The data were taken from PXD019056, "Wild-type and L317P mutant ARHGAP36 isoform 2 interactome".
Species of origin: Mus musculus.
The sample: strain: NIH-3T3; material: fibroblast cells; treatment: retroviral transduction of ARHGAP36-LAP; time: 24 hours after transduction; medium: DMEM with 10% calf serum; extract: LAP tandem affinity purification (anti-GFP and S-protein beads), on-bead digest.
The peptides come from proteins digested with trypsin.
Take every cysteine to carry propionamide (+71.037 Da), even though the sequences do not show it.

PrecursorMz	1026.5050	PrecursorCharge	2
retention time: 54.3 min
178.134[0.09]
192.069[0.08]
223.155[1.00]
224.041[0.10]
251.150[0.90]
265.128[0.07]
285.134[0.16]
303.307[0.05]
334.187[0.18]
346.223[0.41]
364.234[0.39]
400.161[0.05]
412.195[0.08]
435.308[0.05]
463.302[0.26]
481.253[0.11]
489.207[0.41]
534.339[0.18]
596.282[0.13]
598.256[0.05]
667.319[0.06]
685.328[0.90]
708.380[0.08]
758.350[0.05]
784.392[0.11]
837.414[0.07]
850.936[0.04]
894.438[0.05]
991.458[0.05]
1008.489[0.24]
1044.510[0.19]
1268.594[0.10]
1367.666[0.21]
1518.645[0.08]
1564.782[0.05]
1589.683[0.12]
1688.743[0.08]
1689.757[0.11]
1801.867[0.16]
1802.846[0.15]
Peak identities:
m/z 223.155: a2
m/z 251.150: b2
m/z 685.328: y6
m/z 346.223: b3-H2O
m/z 489.207: y4
m/z 364.234: b3
m/z 463.302: b4
m/z 1008.489: b9
m/z 1367.666: b12
m/z 1044.510: y9
m/z 334.187: internal-PVH
m/z 534.339: b5
m/z 285.134: internal-HF
m/z 1801.867: y16
m/z 596.282: internal-PVHFD
m/z 1589.683: y14
m/z 784.392: y7
m/z 481.253: internal-PVHF
m/z 1689.757: y15 M+1
m/z 1268.594: b11
m/z 1688.743: y15
m/z 708.380: b6
m/z 1518.645: y13
m/z 837.414: b7
m/z 667.319: y6-H2O
m/z 435.308: a4
m/z 400.161: internal-HFD
m/z 991.458: b9-NH3
m/z 894.438: b8
m/z 850.936: b15++
ID: HIIVACEGNPYVPVHFDA (99%)
Modifications: only the fixed ones; Theoretical neutral mass: 2050.9935 Da; Explained intensity: 90%; Backbone bonds with an ion: 12 of 17; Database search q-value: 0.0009; Peptide ends: one end was not made by the enzyme; Residues the ladder does not order: H1-I2, P10-Y11, P13-V14, F16-A18